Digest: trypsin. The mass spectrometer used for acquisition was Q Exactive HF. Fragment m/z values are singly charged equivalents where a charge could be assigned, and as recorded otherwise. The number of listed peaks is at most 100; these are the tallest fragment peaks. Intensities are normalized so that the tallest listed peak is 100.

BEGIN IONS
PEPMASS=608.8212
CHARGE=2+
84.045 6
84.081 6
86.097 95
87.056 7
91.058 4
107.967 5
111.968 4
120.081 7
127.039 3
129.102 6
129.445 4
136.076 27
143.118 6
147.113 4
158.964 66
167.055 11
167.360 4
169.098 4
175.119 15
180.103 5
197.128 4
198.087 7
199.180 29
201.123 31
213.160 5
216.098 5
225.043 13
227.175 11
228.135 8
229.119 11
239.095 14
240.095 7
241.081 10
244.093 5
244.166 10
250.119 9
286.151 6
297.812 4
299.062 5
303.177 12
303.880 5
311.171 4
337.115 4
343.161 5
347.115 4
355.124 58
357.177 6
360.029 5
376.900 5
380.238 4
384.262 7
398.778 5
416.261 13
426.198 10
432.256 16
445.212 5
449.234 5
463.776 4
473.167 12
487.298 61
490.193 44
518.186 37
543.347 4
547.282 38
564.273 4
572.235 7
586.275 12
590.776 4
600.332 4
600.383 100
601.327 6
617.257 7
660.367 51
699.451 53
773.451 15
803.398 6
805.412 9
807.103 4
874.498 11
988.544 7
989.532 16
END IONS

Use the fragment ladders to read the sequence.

Taking the precursor at m/z 608.8212 with its charge of 2+, we get a neutral mass of 1215.628 Da.

y-ion ladder, read starting at the C-terminus, from H2O plus a proton (19.018):
y1 175.119: +156.101 = R
y2 303.177: +128.058 = Q
y3 416.261: +113.084 = L/I
y4 487.298: +71.037 = A
y5 600.383: +113.085 = L/I
y6 699.451: +99.068 = V
Step from the last y ion to MH+: 517.18 = an open gap

The b-ion series, read from the N-terminus, with a start of 1.007 (one proton):
b? 241.081: +240.074 = an open gap
b? 355.124: +114.043 = N
b? 518.186: +163.062 = Y
b? 617.257: +99.071 = V

Result: <gap 240.074>NYVLALQR, incomplete where a mass is shown. Leu and Ile weigh the same, so both are written L.

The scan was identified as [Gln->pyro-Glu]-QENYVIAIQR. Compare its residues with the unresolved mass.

The gap of 240.074 is [Gln->pyro-Glu]-QE, calculated 240.075.
The peptide's calculated mass is 1215.625 Da.

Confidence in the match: very high
Explained peaks:
y1: 175.119
y2: 303.177
y3: 416.261
y4: 487.298
y5: 600.383
y6: 699.451
b2: 241.081
b3: 355.124
b4: 518.186
b5: 617.257
y2-NH3: 286.151
b3-H2O: 337.115
a1: 84.045
a4: 490.193
VI internal: 213.160
EN-CO internal: 216.098
EN internal: 244.093
immonium L/I: 86.097
immonium N: 87.056
immonium Y: 136.076